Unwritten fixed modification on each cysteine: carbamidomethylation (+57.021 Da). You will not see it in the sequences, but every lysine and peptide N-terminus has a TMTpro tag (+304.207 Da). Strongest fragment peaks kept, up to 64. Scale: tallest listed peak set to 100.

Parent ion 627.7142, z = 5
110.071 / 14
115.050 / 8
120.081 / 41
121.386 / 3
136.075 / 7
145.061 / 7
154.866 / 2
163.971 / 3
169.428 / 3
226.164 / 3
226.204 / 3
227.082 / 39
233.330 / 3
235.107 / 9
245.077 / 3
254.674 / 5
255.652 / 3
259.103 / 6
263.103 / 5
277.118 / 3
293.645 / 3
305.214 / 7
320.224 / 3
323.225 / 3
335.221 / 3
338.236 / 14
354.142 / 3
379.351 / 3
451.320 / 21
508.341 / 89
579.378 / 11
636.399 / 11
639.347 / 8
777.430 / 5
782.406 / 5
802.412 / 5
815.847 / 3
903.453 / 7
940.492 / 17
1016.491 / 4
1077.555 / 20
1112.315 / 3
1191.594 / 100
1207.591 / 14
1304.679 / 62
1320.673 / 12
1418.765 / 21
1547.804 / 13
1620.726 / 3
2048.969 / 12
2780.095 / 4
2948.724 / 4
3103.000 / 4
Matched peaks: -
Top candidate: no reliable match

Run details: Taxonomy: Rattus norvegicus. Sample details: material: primary neurons. Proteins were proteolysed with trypsin. These spectra were measured on Orbitrap Exploris 480. Multiply charged fragments may be listed at their singly charged m/z, since the data were charge-deconvoluted.